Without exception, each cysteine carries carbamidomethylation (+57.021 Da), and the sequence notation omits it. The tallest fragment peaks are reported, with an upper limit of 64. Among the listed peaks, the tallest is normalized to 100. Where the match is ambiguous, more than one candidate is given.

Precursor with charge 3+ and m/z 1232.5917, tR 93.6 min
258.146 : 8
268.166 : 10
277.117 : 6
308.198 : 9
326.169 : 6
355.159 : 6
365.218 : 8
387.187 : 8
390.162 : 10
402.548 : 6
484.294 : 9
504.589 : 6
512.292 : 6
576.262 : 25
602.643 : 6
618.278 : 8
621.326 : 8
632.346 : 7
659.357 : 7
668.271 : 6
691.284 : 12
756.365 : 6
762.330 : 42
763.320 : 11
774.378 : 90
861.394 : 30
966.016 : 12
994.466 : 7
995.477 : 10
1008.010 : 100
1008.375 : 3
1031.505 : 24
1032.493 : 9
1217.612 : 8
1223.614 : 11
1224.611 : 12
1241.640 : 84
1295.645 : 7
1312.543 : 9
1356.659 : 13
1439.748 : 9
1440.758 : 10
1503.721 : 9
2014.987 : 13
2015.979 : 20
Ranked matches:
1. TSVATNM(+15.99)AFEDELGAQPPLGFFDPLGLVADGDQEK | likely
2. TSVATNM(+15.99)AFENELGAQPPLGFFDPLGLVADGDQEK at M+1 | long shot
Precursor neutral mass: 3694.753 Da
Peaks accounted for (top candidate): 576.26 y5+, 691.28 y6+, 762.33 y7+, 861.39 y8+, 1031.51 y10+, 1241.64 y12+, 621.33 y12++, 1356.66 y13+, 1503.72 y14+, 2014.99 y19+, 1008.01 y19++, 1312.54 b12+, 258.15 y2-H2O+, 387.19 y3-NH3+, 1223.61 y12-H2O+, 1224.61 y12-NH3+, 268.17 PLG internal, 277.12 FE internal, 308.20 PPL internal, 326.17 DPL internal, 365.22 PPLG internal, 659.36 PPLGFF internal, 2015.98 y19+ M+1

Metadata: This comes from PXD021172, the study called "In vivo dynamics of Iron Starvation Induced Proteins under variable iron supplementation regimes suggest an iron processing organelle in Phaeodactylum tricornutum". Species of origin: Phaeodactylum tricornutum. Recorded for this sample: material: cells. The peptides result from digestion with trypsin. The data come from Q Exactive Plus.